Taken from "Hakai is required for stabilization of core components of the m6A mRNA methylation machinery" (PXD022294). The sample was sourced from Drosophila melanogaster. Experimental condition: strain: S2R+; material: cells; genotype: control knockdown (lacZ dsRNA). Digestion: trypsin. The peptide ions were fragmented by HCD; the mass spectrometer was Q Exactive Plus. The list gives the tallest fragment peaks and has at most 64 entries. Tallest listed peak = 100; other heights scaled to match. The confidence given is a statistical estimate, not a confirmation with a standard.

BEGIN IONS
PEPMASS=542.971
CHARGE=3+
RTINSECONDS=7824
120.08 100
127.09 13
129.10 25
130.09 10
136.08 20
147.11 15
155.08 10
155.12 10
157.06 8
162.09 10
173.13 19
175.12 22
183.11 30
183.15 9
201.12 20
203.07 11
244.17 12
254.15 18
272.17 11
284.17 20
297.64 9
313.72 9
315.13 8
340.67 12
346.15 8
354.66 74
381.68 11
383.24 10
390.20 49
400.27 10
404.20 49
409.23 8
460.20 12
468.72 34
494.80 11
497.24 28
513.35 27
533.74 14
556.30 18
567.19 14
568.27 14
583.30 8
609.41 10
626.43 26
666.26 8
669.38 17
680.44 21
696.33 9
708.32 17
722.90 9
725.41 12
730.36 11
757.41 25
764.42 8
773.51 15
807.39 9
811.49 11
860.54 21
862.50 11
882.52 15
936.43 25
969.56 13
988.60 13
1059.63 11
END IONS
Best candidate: [Delta:H(2)C(2)]-VGANEAAGASFLIRPK
Certainty: fairly confident
Other possibilities: none found
Modifications: an acetaldehyde adduct on the N-terminus; Backbone bonds with an ion: 13 of 15; Measured neutral mass: 1625.891 Da
Fragment matches: immonium F = 120.08; y_1-H2O = 129.10; y_1-NH3 = 130.09; y_1 = 147.11; a_2 = 155.12; b_2 = 183.11; y_2 = 244.17; b_3 = 254.15; y_5^2 = 313.72; int(ANE) = 315.13; y_3-NH3 = 383.24; y_3 = 400.27; y_9^2 = 494.80; b_5 = 497.24; y_4 = 513.35; b_6 = 568.27; y_5-NH3 = 609.41; y_5 = 626.43; b_8 = 696.33; y_14^2 = 722.90; y_6 = 773.51; y_7 = 860.54; y_9 = 988.60; y_10 = 1059.63